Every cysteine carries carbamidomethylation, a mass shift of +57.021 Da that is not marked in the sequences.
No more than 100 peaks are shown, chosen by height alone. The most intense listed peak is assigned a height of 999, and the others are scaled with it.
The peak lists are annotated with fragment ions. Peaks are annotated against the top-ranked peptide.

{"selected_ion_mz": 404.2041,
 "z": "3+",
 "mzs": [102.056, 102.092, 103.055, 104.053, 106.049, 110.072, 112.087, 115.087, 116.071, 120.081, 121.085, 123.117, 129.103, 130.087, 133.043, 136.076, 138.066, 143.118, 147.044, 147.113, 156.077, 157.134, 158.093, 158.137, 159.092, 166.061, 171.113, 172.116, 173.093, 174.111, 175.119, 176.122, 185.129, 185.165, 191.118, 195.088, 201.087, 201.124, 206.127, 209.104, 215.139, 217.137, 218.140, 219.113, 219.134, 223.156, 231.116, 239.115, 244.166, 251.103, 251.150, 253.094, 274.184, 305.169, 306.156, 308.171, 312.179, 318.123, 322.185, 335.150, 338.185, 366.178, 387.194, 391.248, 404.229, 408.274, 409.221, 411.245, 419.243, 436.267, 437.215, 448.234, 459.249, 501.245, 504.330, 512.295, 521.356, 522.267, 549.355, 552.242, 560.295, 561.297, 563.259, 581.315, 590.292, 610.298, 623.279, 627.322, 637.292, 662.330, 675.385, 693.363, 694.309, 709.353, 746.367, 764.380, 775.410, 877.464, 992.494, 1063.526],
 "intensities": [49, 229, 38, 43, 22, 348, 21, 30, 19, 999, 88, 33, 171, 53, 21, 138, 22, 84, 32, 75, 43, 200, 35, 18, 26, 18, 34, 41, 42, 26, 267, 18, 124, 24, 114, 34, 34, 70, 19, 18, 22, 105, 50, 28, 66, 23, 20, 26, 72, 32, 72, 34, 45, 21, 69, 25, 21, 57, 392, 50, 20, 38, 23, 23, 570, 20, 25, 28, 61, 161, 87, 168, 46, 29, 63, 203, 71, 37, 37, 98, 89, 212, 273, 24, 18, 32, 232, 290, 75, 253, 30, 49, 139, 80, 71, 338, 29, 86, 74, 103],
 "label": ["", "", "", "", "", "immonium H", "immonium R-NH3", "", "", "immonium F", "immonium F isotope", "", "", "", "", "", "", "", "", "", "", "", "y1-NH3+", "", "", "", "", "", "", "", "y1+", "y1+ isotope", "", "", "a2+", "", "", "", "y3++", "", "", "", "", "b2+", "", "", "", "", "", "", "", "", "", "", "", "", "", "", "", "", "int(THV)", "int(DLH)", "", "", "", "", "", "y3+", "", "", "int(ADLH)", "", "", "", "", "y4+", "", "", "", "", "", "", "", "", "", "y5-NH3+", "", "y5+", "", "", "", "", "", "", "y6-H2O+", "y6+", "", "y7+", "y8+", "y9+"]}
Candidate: FADLHDTHVR (prob. 99%)
Mods: none
Explained intensity: 36%
Cleavages seen: 8 of 9
Residues the ladder does not order: H8-V9

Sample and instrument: The origin of the sample is Trypanosoma brucei. Sample conditions: material: cells; time: bloodstream form. The peptides come from proteins digested with trypsin. Measured on Q Exactive. Note that fragments of known charge are reported as if singly charged.